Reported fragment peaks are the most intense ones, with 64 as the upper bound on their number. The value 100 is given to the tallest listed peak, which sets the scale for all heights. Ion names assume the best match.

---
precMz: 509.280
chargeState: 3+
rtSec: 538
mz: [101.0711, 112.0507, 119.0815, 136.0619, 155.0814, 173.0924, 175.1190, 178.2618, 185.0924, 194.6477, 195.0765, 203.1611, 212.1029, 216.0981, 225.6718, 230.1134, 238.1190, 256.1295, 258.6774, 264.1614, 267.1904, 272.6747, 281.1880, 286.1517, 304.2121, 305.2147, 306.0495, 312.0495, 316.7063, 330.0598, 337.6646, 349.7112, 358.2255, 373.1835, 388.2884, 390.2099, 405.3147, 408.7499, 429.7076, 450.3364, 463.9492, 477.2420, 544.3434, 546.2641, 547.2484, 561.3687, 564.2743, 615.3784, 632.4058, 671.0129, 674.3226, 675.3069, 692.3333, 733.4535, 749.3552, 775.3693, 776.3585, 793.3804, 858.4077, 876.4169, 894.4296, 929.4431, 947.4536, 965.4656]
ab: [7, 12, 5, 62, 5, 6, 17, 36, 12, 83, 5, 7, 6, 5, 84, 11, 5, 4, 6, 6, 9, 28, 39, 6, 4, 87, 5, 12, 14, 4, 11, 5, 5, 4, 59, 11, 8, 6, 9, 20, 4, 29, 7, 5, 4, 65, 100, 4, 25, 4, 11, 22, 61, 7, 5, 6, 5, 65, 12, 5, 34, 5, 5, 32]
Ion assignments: 175.1190 y1, 390.2099 y3, 477.2420 y4, 564.2743 y5, 692.3333 y6, 793.3804 y7, 894.4296 y8, 965.4656 y9, 561.3687 b2, 281.1880 b2^2, 632.4058 b3, 316.7063 b3^2, 733.4535 b4, 286.1517 y2-NH3, 373.1835 y3-NH3, 546.2641 y5-H2O, 547.2484 y5-NH3, 674.3226 y6-H2O, 675.3069 y6-NH3, 337.6646 y6-H2O^2, 775.3693 y7-H2O, 776.3585 y7-NH3, 876.4169 y8-H2O, 947.4536 y9-H2O, 544.3434 b2-NH3, 272.6747 b2-NH3^2, 615.3784 b3-NH3, 358.2255 b4-H2O^2, 408.7499 b5-H2O^2, 405.3147 a1, 155.0814 int AT-H2O, 173.0924 int AT, 212.1029 int TQ-H2O, 216.0981 int QS, 230.1134 int TQ, 101.0711 Imm-Q, 305.2147 intact tag
Candidate: K(+304.21)QATTQSSSQR (moderate, 80%); (+304.21)-KQATTQSSSQR (very weak, 20%)
The site of the modification is ambiguous.
Protein: Myomesin 2 (Myom2, Q14BI5)

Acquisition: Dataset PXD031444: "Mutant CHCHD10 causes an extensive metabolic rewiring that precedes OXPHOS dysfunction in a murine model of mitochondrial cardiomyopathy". The specimen is from Mus musculus. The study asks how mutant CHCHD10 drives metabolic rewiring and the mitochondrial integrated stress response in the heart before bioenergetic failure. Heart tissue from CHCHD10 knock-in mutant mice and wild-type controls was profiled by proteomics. Recorded for this sample: material: heart. The proteins underwent trypsin digestion. How were the spectra acquired? On Orbitrap Fusion Lumos, using HCD.